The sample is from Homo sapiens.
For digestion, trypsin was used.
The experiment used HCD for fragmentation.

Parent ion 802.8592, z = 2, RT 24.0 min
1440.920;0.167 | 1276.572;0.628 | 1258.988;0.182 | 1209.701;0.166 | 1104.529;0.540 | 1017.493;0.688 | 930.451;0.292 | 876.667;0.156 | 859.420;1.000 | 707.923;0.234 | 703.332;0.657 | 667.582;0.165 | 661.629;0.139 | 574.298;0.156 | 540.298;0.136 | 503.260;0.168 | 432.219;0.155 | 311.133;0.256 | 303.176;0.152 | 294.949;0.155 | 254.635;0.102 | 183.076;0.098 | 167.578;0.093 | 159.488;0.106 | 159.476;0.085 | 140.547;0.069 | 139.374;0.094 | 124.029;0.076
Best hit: EAQGN[+0.9840]SSAGVEAAEQR (very strong)
Mass error: -2.2 ppm; Cleavages seen: 10 of 15; Species: Homo sapiens; Precursor neutral mass: 1603.704 Da; Residues whose order the peaks leave open: E1-Q3, G4-N5, G9-V10, Q15-R16
Ions assigned:
303.176	y2
432.219	y3
503.260	y4
574.298	y5
703.332	y6
859.420	y8
930.451	y9
1017.493	y10
1104.529	y11
1276.572	y13
183.076	b2-H2O
311.133	b3-H2O